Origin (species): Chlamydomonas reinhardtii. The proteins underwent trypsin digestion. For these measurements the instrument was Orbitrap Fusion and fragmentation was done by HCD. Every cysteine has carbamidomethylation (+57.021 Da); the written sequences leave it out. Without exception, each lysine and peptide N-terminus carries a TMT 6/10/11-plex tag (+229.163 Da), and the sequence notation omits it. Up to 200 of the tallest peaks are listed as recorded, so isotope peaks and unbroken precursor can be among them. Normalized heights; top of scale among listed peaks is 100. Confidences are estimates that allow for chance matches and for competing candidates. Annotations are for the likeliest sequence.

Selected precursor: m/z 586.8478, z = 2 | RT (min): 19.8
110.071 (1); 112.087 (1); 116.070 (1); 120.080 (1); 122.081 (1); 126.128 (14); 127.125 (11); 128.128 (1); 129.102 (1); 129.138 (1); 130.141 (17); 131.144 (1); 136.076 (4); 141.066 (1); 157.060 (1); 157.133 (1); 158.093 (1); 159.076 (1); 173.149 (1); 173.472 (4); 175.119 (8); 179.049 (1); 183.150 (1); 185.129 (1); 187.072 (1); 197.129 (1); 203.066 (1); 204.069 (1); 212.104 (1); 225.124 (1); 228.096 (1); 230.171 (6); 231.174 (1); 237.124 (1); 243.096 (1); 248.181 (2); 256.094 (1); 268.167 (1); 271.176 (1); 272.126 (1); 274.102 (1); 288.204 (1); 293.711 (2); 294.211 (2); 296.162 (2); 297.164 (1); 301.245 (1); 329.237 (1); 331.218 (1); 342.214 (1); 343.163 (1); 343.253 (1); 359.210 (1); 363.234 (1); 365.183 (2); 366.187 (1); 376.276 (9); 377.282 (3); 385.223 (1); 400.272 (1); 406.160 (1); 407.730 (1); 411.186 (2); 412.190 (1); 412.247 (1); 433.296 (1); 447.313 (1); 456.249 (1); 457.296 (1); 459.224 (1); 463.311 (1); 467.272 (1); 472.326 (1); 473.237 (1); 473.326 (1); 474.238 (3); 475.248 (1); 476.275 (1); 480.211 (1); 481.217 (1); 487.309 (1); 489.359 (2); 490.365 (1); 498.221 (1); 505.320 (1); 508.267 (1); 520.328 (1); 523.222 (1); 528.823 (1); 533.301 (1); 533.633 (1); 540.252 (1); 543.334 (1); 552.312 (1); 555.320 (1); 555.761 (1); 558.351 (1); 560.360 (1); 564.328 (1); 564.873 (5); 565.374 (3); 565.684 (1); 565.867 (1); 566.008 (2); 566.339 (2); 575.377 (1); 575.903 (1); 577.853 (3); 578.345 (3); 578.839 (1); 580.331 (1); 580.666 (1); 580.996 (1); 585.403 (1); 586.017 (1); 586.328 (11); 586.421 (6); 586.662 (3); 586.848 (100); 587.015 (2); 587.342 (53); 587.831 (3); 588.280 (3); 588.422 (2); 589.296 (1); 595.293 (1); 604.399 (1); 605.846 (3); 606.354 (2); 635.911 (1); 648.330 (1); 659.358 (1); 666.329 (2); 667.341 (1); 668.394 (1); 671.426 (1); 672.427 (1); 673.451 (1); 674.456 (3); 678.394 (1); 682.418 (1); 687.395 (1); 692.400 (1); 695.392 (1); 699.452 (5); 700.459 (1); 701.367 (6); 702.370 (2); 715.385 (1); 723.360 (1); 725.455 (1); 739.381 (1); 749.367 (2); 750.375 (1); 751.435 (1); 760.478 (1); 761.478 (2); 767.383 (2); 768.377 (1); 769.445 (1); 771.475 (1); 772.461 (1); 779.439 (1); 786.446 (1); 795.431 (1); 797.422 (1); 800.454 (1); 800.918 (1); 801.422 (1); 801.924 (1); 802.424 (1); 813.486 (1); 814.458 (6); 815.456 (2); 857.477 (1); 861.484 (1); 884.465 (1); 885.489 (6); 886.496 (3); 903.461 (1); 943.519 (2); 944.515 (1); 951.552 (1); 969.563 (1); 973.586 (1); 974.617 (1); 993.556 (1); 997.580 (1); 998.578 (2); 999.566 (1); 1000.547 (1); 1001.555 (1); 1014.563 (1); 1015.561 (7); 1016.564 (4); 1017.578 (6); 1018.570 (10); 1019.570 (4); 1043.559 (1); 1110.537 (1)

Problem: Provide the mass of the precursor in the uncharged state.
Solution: Using (m/z − 1.00728) × 2, the mass is 1171.681 Da.

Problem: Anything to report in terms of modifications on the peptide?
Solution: The answer is no.

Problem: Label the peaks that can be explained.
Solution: R-NH3 immonium 112.087, tag reporter 126.128, tag reporter 127.125, tag reporter 128.128, tag reporter 129.138, tag reporter 130.141, tag reporter 131.144, y1-NH3 158.093, y1 175.119, cleaved tag 230.171, cleaved tag isotope 231.174, y2-NH3 271.176, y2 288.204, a1 331.218, y3-NH3 342.214, int. DNI 343.163, b1 359.210, int. DNII 456.249, y4 472.326, b2 474.238, prec(2+) 586.848, y6-NH3 682.418, y6 699.452, y6 isotope 700.459, b4 701.367, b4 isotope 702.370, b5-NH3 797.422, b5 814.458, b5 isotope 815.456, b6 885.489, b6 isotope 886.496, b7 998.578

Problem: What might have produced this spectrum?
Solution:
* EDNIIALR (0.95)

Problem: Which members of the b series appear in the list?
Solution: b1, b2, b4, b5, b6 and b7.

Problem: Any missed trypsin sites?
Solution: None were missed.

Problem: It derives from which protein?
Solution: Importin subunit alpha (CHLRE_04g215850v5, A8J9Q1), residues 26 to 33.